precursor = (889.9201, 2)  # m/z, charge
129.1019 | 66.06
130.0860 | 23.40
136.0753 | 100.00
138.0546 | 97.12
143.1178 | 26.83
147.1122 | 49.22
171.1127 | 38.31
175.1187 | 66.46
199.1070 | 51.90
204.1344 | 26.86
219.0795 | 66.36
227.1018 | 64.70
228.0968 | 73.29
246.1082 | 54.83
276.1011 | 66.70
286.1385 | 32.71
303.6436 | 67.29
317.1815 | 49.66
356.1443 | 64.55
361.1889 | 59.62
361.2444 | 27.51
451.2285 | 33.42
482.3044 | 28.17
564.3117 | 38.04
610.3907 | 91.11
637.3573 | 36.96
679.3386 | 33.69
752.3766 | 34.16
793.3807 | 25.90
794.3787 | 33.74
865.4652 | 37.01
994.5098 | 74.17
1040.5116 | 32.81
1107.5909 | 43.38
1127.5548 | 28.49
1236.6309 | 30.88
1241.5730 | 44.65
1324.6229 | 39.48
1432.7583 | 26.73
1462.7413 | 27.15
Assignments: 147.1122 is y1 +K; 361.2444 is y3 +TL; 637.3573 is y5 +FE; 752.3766 is y6 +D; 865.4652 is y7 +I; 994.5098 is y8 +E; 1107.5909 is y9 +I; 1236.6309 is y10 +E; 1462.7413 is y12 +PE; 129.1019 is y1-H2O; 130.0860 is y1-NH3; 356.1443 is int PEE
Best match: DSNPEEIEIDFETLK 99%
Molecular formula: C77H119N17O31
Calculated monoisotopic mass: 1777.8258 Da
Precursor error: -0.1 ppm
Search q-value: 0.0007
Protein match: Bromodomain-containing protein 2 (BRD2, P25440)
Location: 678-692
Residues whose order the peaks leave open: D1-N3, P4-E5, F11-E12, T13-L14

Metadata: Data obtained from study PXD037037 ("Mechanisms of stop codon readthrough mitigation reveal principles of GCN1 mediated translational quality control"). The study's record names Caenorhabditis elegans and Homo sapiens. The peptides result from digestion with trypsin. MS2 spectra: HCD, acquired on Q Exactive HF.